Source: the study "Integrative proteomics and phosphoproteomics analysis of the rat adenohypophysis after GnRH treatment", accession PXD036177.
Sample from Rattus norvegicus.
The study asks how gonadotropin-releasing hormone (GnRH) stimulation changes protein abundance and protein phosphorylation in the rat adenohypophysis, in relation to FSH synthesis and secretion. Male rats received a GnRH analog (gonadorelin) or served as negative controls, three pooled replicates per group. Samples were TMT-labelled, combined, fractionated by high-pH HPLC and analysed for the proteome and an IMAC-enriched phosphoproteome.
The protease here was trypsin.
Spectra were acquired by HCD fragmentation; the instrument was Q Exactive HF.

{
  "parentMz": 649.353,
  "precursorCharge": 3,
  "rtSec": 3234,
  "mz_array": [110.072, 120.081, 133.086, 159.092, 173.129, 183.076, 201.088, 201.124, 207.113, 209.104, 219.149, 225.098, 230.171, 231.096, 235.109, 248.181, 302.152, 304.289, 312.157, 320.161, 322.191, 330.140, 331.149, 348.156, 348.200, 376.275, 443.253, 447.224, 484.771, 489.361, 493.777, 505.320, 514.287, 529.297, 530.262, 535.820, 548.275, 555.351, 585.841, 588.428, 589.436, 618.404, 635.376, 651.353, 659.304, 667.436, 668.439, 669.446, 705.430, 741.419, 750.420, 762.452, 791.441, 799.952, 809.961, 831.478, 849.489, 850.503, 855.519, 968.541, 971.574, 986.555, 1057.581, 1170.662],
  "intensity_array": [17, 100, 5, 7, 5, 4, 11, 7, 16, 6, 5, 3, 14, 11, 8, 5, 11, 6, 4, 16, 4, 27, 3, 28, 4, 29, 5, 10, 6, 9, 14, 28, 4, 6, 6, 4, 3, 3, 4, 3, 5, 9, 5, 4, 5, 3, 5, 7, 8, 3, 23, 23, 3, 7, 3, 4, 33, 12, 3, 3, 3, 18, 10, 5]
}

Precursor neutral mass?
The neutral mass is 1945.037 Da, from (m/z − 1.00728) × 3.

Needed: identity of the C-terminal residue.
The residue is lysine (K).

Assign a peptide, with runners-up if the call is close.
[Acetyl]-ASFVTEVLAHSGSLEK[TMT6plex]
Match probability: 0.99
Lower-ranked matches: none

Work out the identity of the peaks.
120.08 immonium F, 849.49 y6, 376.28 y1, 348.16 b3, 505.32 y2, 330.14 b3-18, 762.45 y5, 750.42 y12^2, 986.56 y7, 110.07 immonium H, 207.11 int(SF-28), 320.16 a3, 493.78 y7^2, 230.17 tag ion, 201.09 b2, 231.10 int(TE), 1057.58 y8, 447.22 b4, 618.40 y3, 235.11 int(SF), 705.43 y4, 201.12 int(VT), 799.95 y13^2, 209.10 int(AH), 484.77 y7-18^2, 529.30 y8^2, 530.26 b5-18, 635.38 y10^2, 659.30 b6-18, 443.25 int(TEVL), 173.13 int(VT-28), 1170.66 y9, 322.19 int(LAH), 831.48 y6-18, 183.08 b2-18, 585.84 y9^2, 791.44 y13-17^2, 968.54 y7-18, 225.10 int(HS), 741.42 y12-18^2, 548.28 b5

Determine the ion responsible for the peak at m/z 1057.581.
m/z 1057.581 = y8; the last 8 residues (AHSGSLEK), charge 1+.

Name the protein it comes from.
Centromere/kinetochore protein zw10 homolog (Zw10, Q4V8C2), residues 2 to 17.

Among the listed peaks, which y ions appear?
y1, y2, y3, y4, y5, y6, y7, y8, y9, y10, y12 and y13.

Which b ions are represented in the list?
b2, b3, b4 and b5.